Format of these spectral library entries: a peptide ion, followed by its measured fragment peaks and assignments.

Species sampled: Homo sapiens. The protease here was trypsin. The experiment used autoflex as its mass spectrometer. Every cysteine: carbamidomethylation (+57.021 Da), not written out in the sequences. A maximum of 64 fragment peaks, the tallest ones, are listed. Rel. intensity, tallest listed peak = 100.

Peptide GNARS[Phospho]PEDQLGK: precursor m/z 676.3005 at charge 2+
204.131 10 y2
282.118 4
289.159 7
317.218 5 y3
353.136 5
377.672 6
379.157 7
402.243 13
424.174 5
445.277 7 y4
468.240 5 b5-H3PO4
469.210 5 b9-H3PO4 2+
508.720 5
515.256 6
537.225 6
560.299 13 y5
563.795 5
567.209 13
571.232 6
574.735 13 b10 2+
575.172 5
575.622 5
577.915 6
590.766 6 y10 2+
601.282 12
604.252 5
611.296 5
618.305 6
618.801 9
619.297 44
626.766 8
627.274 20
627.314 100 precursor-H3PO4 2+
628.308 37
628.337 8
636.319 45
644.349 11
650.751 6
651.278 4
654.866 5
658.290 5
658.776 6
667.292 10 precursor-H2O 2+
667.794 14 precursor-NH3 2+
668.286 5
701.359 7
701.375 6
713.332 7
770.399 9
786.385 11 y7
786.414 11
792.306 9 b7
810.354 8
836.347 7
841.423 15
865.318 5
868.370 13
907.330 25 b8
955.428 5
1017.372 4 b9-H2O
1035.383 6 b9
1036.398 7
1149.461 7
1149.484 4
Certainty: almost certain

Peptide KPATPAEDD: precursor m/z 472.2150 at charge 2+
209.074 6
217.986 7
237.629 7
249.072 12 y2
270.142 14 internal-PAT
297.191 8 b3
298.140 14 internal-PAE
309.094 6
315.207 8
317.148 8
324.083 6
332.185 6
337.181 7
366.162 9
373.157 6
377.212 6
380.221 10
381.234 6
390.727 14
398.238 29 b4
399.728 7
408.673 8
410.216 7
413.163 24 internal-PAED
415.713 9
416.215 10
422.702 22
422.725 15
424.232 10
425.214 9
426.200 5
426.227 8
432.229 16
433.205 6
438.230 10 internal-PATPA
439.716 14
452.205 5
478.285 6
495.288 14 b5
538.335 13 a6
543.314 7
546.198 14 y5
547.281 6
548.310 14 b6-H2O
560.761 7
566.328 93 b6
567.324 21
578.753 5
586.220 7
588.495 6
621.271 6
622.317 6
634.271 8
647.243 11 y6
659.331 5
659.359 7
677.360 30 b7-H2O
695.366 100 b7
746.262 6
766.368 8
772.314 6
792.385 16 b8-H2O
810.396 56 b8
811.319 7
Certainty: almost certain

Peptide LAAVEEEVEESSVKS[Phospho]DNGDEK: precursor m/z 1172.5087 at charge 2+
256.171 13
258.147 11 y2-H2O
264.130 11
272.128 10
301.155 11
340.183 9
346.183 13
358.159 13 internal-VEE
429.196 18 internal-AVEE
448.199 14 y4
469.189 12
487.199 26 internal-VEEE
500.234 23
516.195 9
531.272 12
555.249 10
562.241 36 y5
585.322 15 a6
587.220 10
613.310 30 b6
614.324 13
616.240 12
616.255 9
643.289 21
657.307 11
693.233 9
728.347 13
742.332 10
742.359 100 b7
746.288 45 y7-H3PO4
747.407 13
765.323 10
804.392 9
841.423 41 b8
844.265 22 y7
845.365 16
874.391 59 y8-H3PO4
888.516 22
930.869 9 y16 2+
955.402 13
959.451 9
972.358 11 y8
987.378 13
995.885 9
995.943 18 y18-H3PO4 2+
996.416 11
997.437 9
1001.417 11
1022.430 15
1032.965 11
1039.572 10
1044.910 10 y18 2+
1051.437 12
1080.439 15 y19 2+
1086.007 11
1115.519 23
1116.492 9
1116.951 9
1123.511 69 precursor-H3PO4 2+
1147.524 12 y11-H3PO4
1163.501 14 precursor-H2O 2+
1166.008 9
1245.476 15 y11
1276.535 10 y12-H3PO4
Certainty: almost certain